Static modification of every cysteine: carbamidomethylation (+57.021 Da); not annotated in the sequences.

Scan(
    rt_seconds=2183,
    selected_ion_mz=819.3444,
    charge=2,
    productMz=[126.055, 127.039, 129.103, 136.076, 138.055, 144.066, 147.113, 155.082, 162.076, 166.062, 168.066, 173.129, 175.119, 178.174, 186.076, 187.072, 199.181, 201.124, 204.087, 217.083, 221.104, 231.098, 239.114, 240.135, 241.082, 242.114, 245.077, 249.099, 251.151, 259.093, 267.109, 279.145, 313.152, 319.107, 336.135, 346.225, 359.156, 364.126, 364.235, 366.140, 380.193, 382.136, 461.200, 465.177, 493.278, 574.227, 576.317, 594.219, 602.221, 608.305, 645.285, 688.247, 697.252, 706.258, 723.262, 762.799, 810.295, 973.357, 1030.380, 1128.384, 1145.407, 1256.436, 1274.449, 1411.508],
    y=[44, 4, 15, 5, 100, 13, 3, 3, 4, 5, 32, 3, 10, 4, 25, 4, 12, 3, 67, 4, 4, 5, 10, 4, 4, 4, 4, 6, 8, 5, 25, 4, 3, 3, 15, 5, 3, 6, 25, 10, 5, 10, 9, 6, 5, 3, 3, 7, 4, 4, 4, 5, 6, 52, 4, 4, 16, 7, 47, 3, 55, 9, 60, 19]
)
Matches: unknown

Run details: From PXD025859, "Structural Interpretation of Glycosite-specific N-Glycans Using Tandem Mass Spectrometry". The study develops StrucGP, an algorithm for interpreting site-specific N-glycan structures on intact glycopeptides from tandem mass spectra. Intact glycopeptides from mouse brain, Drosophila cells and a mixture of four standard glycoproteins were analysed, using different combinations of desalting and enrichment columns and exoglycosidase digestions (sialidase, fucosidase, hexosaminidase, galactosidase) to validate the structure assignments. Recorded for this sample: organism: Mus musculus; material: brain; treatment: sialidase. Digest: trypsin. Acquisition: HCD on Orbitrap Fusion Lumos.